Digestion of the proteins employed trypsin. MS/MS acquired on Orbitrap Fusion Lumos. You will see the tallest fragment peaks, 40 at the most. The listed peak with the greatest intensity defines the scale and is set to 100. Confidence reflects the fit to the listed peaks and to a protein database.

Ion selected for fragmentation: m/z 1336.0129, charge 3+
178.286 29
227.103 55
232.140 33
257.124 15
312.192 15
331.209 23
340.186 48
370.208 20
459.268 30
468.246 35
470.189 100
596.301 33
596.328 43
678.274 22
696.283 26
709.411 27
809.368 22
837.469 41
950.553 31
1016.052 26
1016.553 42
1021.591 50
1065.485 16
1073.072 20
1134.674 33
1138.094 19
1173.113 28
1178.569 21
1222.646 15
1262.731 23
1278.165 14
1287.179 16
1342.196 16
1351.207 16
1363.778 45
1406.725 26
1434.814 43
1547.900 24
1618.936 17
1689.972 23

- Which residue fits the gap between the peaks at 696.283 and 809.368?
  The residue mass of leucine or isoleucine (L/I) is 113.084, which matches the gap of 113.085.

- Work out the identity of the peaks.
  y2+ = 232.140 | y3+ = 331.209 | y4+ = 459.268 | y5+ = 596.328 | y6+ = 709.411 | y7+ = 837.469 | y8+ = 950.553 | y9+ = 1021.591 | y10+ = 1134.674 | y11+ = 1262.731 | y12+ = 1363.778 | y13+ = 1434.814 | y14+ = 1547.900 | y15+ = 1618.936 | y16+ = 1689.972 | y19++ = 1016.052 | y20++ = 1073.072 | y22++ = 1173.113 | y23++ = 1222.646 | b5+ = 470.189 | b7+ = 696.283 | b8+ = 809.368 | b10+ = 1065.485 | b11+ = 1178.569 | y24-NH3++ = 1278.165 | y25-NH3++ = 1342.196 | b7-H2O+ = 678.274 | int. PE = 227.103 | int. QQ = 257.124 | int. PEI = 340.186 | int. IQQ = 370.208 | int. PEIQ = 468.246 | int. PEIQQ = 596.301 | y19++ isotope = 1016.553

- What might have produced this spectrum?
  1. (-17.03)-QAADTPEIQQLQQQVAENPEDAALATQLALQLHQVGR [near certain]